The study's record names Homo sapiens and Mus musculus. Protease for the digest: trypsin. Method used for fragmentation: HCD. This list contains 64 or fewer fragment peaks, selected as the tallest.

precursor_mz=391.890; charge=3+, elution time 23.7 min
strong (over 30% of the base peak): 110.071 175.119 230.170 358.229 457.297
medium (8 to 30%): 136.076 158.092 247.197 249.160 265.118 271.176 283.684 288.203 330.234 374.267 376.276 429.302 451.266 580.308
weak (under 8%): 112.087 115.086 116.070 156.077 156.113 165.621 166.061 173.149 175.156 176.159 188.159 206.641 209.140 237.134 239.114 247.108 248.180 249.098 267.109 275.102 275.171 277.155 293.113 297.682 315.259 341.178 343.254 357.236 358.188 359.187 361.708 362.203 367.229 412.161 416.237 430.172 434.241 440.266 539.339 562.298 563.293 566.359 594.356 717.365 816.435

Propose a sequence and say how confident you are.
(+229.16)-QVHEYLR
Conf.: 0.99
Lower-ranked matches: nothing close

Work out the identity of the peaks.
| m/z | ion |
|---|---|
| 110.07 | imm. H |
| 112.09 | imm. R-17 |
| 136.08 | imm. Y |
| 158.09 | y1-17 |
| 175.12 | y1 |
| 209.14 | internal VH-28 |
| 230.17 | cleaved tag |
| 237.13 | internal VH |
| 239.11 | internal HE-28 |
| 249.10 | internal HE-18 |
| 249.16 | internal YL-28 |
| 265.12 | internal EY-28 |
| 267.11 | internal HE |
| 271.18 | y2-17 |
| 275.10 | internal EY-18 |
| 277.16 | internal YL |
| 288.20 | y2 |
| 293.11 | internal EY |
| 297.68 | b3^2 |
| 330.23 | a1 |
| 358.23 | b1 |
| 359.19 | y5^2 |
| 362.20 | b4^2 |
| 412.16 | internal HEY-18 |
| 429.30 | a2 |
| 430.17 | internal HEY |
| 434.24 | y3-17 |
| 440.27 | b2-17 |
| 451.27 | y3 |
| 457.30 | b2 |
| 562.30 | y4-18 |
| 566.36 | a3 |
| 580.31 | y4 |
| 594.36 | b3 |
| 717.37 | y5 |
| 816.44 | y6 |

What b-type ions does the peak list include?
b1, b2, b3 and b4.

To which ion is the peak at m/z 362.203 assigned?
The signal at m/z 362.203 corresponds to b4^2, namely the first 4 residues (QVHE), charge 2+.